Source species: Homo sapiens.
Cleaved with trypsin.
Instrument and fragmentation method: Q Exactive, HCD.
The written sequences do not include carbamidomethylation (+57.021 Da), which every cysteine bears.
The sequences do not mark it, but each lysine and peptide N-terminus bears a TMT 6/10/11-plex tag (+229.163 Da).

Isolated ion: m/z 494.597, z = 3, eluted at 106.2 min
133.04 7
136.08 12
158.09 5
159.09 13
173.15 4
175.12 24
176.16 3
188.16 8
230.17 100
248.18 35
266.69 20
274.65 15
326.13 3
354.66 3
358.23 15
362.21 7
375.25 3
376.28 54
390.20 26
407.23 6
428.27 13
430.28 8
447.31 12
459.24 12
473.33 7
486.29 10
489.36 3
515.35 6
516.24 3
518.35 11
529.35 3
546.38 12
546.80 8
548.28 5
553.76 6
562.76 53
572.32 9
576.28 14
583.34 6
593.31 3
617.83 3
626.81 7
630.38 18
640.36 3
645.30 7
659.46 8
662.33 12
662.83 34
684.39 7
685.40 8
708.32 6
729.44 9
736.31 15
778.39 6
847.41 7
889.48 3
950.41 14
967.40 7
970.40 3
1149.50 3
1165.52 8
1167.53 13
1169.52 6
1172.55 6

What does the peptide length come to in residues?
It contains 7 residues.

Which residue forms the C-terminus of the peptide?
Lysine, written K.

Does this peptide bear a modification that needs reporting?
No, nothing to report.

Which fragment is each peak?
133.04 -> immonium C(cam), 159.09 -> immonium W, 230.17 -> tag ion, 266.69 -> y2++, 362.21 -> a1, 376.28 -> y1, 390.20 -> b1, 515.35 -> y2-NH3, 546.80 -> y6++, 548.28 -> a2, 553.76 -> b6++, 576.28 -> b2, 630.38 -> y3-NH3, 708.32 -> a3, 729.44 -> y4-NH3, 736.31 -> b3, 889.48 -> y5-NH3, 950.41 -> b5

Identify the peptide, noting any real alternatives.
1) CWCVDRK (confidence 95%)

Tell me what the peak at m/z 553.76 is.
The peak at m/z 553.76 is the ion b6++, which here means the first 6 residues (CWCVDR), charge 2+.

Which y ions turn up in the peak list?
y1, y2 and y6.

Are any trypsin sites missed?
1, namely after R6.

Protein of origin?
Insulin-like growth factor-binding protein 4 (IGFBP4, P22692), residues 226 to 232.